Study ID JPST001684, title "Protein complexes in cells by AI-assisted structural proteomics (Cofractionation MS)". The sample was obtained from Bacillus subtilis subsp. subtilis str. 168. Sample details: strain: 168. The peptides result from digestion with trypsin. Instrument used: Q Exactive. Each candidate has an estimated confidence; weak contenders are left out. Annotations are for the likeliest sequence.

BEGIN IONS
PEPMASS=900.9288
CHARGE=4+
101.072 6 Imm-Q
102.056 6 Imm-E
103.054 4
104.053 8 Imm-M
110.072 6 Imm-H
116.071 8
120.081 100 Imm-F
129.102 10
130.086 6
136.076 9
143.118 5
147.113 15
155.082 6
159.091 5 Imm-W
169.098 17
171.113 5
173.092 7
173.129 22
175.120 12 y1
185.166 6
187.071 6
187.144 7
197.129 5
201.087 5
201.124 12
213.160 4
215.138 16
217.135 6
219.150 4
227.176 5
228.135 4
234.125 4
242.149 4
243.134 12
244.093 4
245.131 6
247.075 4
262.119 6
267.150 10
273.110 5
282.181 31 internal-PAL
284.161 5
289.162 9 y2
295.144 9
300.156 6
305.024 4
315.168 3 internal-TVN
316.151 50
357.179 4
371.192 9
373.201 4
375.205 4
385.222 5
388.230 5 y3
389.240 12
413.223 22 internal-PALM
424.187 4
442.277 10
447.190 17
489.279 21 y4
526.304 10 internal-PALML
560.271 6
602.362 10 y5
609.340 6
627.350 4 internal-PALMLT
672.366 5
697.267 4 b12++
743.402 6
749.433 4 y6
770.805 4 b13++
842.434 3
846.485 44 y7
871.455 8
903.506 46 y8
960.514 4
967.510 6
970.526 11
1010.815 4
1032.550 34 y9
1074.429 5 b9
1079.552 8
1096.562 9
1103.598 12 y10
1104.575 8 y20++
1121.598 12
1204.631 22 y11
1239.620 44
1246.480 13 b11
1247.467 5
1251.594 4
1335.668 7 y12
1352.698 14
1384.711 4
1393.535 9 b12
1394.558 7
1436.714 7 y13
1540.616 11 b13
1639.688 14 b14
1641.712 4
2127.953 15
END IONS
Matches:
1. GSQWDHFSEGDFFVPALMLTMTAEGPFLTVNR [99%]
Molecular formula: C164H238N40O48S2 | Share of listed intensity explained: 47% | Cleavages seen: 18 of 31 | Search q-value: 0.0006 | Protein: Isochorismate synthase MenF (menF, P23973) | Organism: Bacillus subtilis | Order taken from the database: G1-E9, G10-D11, P15-L19